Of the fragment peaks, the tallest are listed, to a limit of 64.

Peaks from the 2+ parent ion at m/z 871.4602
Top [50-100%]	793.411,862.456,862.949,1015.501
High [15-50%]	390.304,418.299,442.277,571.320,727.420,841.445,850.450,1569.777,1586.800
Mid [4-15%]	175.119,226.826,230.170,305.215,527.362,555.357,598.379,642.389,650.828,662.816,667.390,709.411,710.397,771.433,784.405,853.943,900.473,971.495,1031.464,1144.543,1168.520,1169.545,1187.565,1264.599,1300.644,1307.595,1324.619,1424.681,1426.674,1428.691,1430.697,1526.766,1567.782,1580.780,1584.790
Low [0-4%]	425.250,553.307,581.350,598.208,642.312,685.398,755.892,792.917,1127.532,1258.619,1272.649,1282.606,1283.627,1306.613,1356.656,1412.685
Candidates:
  [TMTpro]-IHSEEDERPIGR 0.99
Theoretical neutral mass: 1740.9080 Da
Precursor error: -1.2 ppm
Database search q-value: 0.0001
Neutral mass: 1740.906 Da
Residues whose order the peaks leave open: P9-I10
Identified fragments: 175.12 [y1] | 442.28 [y4] | 598.38 [y5] | 727.42 [y6] | 971.50 [y8] | 1187.57 [y10] | 1324.62 [y11] | 662.82 [y11^2] | 418.30 [b1] | 555.36 [b2] | 642.39 [b3] | 771.43 [b4] | 900.47 [b5] | 1015.50 [b6] | 1144.54 [b7] | 1300.64 [b8] | 650.83 [b8^2] | 755.89 [b10^2] | 784.41 [b11^2] | 425.25 [y4-NH3] | 581.35 [y5-NH3] | 709.41 [y6-H2O] | 710.40 [y6-NH3] | 1169.55 [y10-H2O] | 1306.61 [y11-H2O] | 1307.60 [y11-NH3] | 1283.63 [b8-NH3] | 642.31 [b8-NH3^2] | 390.30 [a1] | 527.36 [a2] | 1272.65 [a8] | 862.46 [p-H2O^2] | 862.95 [p-NH3^2] | 305.22 [intact tag]

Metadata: Protein digestion was performed with trypsin. Instrument used: Orbitrap Fusion Lumos.